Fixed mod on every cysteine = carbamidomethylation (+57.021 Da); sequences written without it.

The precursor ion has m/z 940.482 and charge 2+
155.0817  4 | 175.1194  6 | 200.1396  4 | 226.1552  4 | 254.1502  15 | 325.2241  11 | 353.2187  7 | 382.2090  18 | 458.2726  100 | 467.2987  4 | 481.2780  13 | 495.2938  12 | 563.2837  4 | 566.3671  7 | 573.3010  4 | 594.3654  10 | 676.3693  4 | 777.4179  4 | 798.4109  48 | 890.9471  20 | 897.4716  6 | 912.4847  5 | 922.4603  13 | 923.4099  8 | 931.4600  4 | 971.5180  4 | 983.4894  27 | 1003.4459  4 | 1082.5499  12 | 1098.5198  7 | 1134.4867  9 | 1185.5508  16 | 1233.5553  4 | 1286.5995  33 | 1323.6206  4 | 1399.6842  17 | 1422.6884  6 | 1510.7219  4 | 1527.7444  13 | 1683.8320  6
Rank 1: VPGVQITSDGQPGADPSVR
Estimated confidence: confident, 99%
Other possibilities: nothing close
Calculated monoisotopic mass: 1878.9436 Da; Share of listed intensity explained: 85%; Bond coverage: 13 of 18; Protein: TonB-dependent outer membrane receptor (PBR_0340, D8DXZ1); Location: 149-167
Fragment ions:
155.0817,PG internal
175.1194,y(1)
226.1552,a(3)
254.1502,b(3)
325.2241,a(4)
353.2187,b(4)
382.2090,PGVQ internal
458.2726,y(4)
481.2780,b(5)
495.2938,PGVQI internal
566.3671,a(6)
573.3010,y(5)
594.3654,b(6)
798.4109,y(8)
890.9471,y(18)++
897.4716,b(9)
983.4894,y(10)
1082.5499,b(11)
1098.5198,y(11)
1185.5508,y(12)
1286.5995,y(13)
1399.6842,y(14)
1422.6884,b(15)
1510.7219,y(15)-NH3
1527.7444,y(15)
1683.8320,y(17)

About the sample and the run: The sample material stems from Segatella baroniae B14. Prevotella bryantii B14 was grown anaerobically with or without monensin (ethanol vehicle control) and sampled over 72 h for label-free proteomics. The design compares monensin-treated and control cultures across time points, with triplicate cultures. Protein extraction, SDS-PAGE, in-gel tryptic digest, STAGE tips; nano-LC (C18, 110 min gradient) on Q Exactive HF-X, label-free quantification with MaxQuant. Sample details: strain: B14; material: cells; medium: M2-B. The peptides result from digestion with trypsin. Fragmentation method: HCD.